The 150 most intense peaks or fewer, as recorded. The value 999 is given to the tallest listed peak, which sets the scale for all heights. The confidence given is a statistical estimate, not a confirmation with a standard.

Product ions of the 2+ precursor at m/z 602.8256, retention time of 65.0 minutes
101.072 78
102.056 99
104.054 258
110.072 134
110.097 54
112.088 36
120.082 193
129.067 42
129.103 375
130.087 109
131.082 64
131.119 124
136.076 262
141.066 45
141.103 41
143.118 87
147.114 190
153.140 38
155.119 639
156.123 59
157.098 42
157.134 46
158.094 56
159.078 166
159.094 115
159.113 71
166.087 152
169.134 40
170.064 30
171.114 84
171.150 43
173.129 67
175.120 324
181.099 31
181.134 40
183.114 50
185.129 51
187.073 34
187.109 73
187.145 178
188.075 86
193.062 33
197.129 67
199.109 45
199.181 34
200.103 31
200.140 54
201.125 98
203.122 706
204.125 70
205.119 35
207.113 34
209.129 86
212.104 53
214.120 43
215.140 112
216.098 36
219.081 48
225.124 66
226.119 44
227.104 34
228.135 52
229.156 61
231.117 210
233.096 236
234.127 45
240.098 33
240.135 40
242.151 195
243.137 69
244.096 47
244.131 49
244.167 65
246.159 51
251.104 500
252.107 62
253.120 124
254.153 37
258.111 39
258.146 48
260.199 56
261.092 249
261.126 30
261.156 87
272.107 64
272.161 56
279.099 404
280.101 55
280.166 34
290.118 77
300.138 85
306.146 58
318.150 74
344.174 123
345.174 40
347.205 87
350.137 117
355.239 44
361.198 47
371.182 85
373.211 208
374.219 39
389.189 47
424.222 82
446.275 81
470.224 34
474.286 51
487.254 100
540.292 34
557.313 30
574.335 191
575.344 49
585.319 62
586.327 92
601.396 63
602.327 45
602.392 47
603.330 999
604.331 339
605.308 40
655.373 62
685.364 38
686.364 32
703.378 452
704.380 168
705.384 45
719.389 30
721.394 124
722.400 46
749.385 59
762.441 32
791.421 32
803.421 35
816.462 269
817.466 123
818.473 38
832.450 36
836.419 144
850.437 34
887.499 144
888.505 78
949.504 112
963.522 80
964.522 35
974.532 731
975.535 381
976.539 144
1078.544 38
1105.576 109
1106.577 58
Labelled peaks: y1 +R = 175.120, y2 +A = 246.159, y3 +T = 347.205, y4 +V = 446.275, y5 +Q = 574.335, y6 +E = 703.378, y7 +I = 816.462, y8 +A = 887.499, y9 +S = 974.532, y10 +M = 1105.576, b2 +VM = 231.117, b3 +S = 318.150, b4 +A = 389.189, y1-NH3 = 158.094, y5-NH3 = 557.313, y6-H2O = 685.364, b3-H2O = 300.138, a2 = 203.122, SAI-H2O internal = 254.153, MSA-H2O internal = 272.107, SAI internal = 272.161, MSA internal = 290.118, immonium Q = 101.072, immonium E = 102.056, immonium M = 104.054, immonium R-NH3 = 112.088, a2 iso1 = 204.125, y5 iso1 = 575.344, y6-H2O iso1 = 686.364, y6 iso1 = 704.380, y6 iso2 = 705.384, y7 iso1 = 817.466, y7 iso2 = 818.473, y8 iso1 = 888.505, y9 iso1 = 975.535, y9 iso2 = 976.539, y10 iso1 = 1106.577
Top candidate: VMSAIEQVTAR
Probability: 99%
PTMs: none
Bonds covered: 10 of 10
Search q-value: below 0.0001
Protein match: Glutamine--fructose-6-phosphate aminotransferase [isomerizing] (GFA1, P53704)
Protein's organism: Candida albicans
Neutral mass: 1203.637 Da
Order not fixed by the main ion series: none

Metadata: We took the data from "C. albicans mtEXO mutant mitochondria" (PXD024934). Species: Candida albicans. Digestion of the proteins employed trypsin. Spectra were acquired by HCD fragmentation; the instrument was LTQ Orbitrap Elite.